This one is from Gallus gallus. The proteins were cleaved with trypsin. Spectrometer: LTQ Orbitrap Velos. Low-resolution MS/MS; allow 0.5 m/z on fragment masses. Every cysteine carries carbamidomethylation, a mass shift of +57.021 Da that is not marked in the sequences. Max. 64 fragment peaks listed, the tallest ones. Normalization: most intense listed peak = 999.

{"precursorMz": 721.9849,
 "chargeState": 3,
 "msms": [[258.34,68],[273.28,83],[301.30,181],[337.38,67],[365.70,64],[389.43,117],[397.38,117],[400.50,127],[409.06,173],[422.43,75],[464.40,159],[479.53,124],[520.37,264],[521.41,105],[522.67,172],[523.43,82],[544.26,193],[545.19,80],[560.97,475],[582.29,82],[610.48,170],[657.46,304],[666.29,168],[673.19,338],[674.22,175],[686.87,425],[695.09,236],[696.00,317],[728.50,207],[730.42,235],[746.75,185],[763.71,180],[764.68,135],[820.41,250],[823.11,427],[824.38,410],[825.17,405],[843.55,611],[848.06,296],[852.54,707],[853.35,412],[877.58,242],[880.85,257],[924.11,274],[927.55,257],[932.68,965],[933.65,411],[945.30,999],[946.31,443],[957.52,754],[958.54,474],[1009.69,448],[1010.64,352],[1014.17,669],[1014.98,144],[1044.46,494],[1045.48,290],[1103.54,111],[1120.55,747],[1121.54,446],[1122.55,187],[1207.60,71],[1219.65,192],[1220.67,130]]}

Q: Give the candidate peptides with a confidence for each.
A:
1) HYNEEGSQVYNDAHMLEK (prob. 0.99)

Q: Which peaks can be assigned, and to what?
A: {"y3 +LEK": 389.43, "y4 +M": 520.37, "y5 +H": 657.46, "y6 +A": 728.50, "y7 +D": 843.55, "y7++": 422.43, "y8 +N": 957.52, "y9 +Y": 1120.55, "y9++": 560.97, "y10 +V": 1219.65, "y10++": 610.48, "y13++ +GSQ": 746.75, "y16++ +NEE": 932.68, "y17++ +Y": 1014.17, "b2 +HY": 301.30, "b4 +NE": 544.26, "b5 +E": 673.19, "b5++": 337.38, "b6 +G": 730.42, "b6++": 365.70, "b9 +SQV": 1044.46, "b9++": 522.67, "b10 +Y": 1207.60, "b14++": 823.11, "b17++ +MLE": 1009.69, "y2-H2O": 258.34, "y9-NH3": 1103.54, "b8 or b16++": 945.30, "y4 isotope": 521.41, "b4 isotope": 545.19, "b5 isotope": 674.22, "y8 isotope": 958.54, "b9 isotope": 1045.48, "y9 isotope": 1121.54, "y10 isotope": 1220.67}

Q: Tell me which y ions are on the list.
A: y3, y4, y5, y6, y7, y8, y9, y10, y13, y16 and y17.